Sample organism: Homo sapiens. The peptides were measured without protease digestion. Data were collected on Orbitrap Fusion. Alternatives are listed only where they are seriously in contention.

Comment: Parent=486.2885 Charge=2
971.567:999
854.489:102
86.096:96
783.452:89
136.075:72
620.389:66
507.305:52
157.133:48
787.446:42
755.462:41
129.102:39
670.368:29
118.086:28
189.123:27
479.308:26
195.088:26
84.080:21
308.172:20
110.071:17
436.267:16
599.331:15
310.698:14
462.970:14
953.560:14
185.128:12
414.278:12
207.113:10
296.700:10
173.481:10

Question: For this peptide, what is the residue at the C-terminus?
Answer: Valine, i.e. V.

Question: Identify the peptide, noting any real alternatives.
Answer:
1) ALKGHLYAV 99%

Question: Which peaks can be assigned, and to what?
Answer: 84.080 is immonium K-NH3, 86.096 is immonium L/I, 110.071 is immonium H, 118.086 is y1, 136.075 is immonium Y, 157.133 is a2, 185.128 is b2, 189.123 is y2, 308.172 is int. GHL, 310.698 is b6^2, 436.267 is int. LKGH, 479.308 is a5, 507.305 is b5, 620.389 is b6, 783.452 is b7, 787.446 is y7, 854.489 is b8, 971.567 is prec